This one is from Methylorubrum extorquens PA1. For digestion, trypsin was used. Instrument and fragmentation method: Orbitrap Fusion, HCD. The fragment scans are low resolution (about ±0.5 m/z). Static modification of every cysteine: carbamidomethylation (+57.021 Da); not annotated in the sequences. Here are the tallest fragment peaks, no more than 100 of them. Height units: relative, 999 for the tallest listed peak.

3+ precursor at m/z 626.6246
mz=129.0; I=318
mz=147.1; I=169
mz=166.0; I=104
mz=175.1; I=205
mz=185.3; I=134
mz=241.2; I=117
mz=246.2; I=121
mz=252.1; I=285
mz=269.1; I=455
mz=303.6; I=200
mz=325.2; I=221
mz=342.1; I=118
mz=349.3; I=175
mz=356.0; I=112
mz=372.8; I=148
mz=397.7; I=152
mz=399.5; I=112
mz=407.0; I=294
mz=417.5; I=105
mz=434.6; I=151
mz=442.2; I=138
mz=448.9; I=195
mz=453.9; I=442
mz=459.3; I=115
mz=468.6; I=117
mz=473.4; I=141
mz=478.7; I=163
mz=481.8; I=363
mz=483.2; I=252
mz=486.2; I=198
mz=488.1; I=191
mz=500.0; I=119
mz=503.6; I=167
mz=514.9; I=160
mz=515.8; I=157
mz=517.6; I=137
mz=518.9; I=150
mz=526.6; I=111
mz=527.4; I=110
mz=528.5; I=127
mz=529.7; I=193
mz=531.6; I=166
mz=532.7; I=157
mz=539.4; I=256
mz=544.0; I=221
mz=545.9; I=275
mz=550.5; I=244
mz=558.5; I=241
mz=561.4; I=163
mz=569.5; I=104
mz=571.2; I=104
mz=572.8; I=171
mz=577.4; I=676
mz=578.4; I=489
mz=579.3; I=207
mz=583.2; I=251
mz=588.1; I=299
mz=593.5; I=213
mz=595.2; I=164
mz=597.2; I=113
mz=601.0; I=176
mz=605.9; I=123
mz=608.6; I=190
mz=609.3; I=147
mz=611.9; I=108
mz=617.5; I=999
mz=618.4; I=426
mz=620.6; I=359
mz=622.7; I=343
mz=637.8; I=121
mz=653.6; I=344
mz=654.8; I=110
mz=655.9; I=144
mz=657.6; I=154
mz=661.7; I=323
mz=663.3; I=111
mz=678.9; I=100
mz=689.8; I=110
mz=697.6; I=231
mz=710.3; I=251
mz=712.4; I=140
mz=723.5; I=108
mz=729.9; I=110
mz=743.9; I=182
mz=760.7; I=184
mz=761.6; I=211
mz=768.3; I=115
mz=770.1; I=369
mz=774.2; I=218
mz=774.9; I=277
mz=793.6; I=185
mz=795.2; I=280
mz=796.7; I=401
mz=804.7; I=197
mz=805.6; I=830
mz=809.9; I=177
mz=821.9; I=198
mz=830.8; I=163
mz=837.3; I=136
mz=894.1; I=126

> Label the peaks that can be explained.
y1-H2O at 129.0, y1 at 147.1, b2 at 269.1, y5 at 459.3, parent-H2O³⁺ at 620.6, b12²⁺ at 653.6, y13²⁺ at 661.7, y14²⁺ at 689.8, b13²⁺ at 710.3, y15²⁺ at 770.1, y16²⁺ at 805.6

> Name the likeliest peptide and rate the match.
1) MHACGHDGHTAMLLGAAK (prob. 98%)

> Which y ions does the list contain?
y1, y5, y13, y14, y15 and y16.

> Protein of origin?
Amidohydrolase (KEC54_15155, A0AAX3W9A0), residues 101 to 118 (not unique: other genes encoding it, 2).

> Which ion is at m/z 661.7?
The peak at m/z 661.7 belongs to y13²⁺, i.e. the last 13 residues (HDGHTAMLLGAAK), charge 2+.

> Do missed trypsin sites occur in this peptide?
None were missed.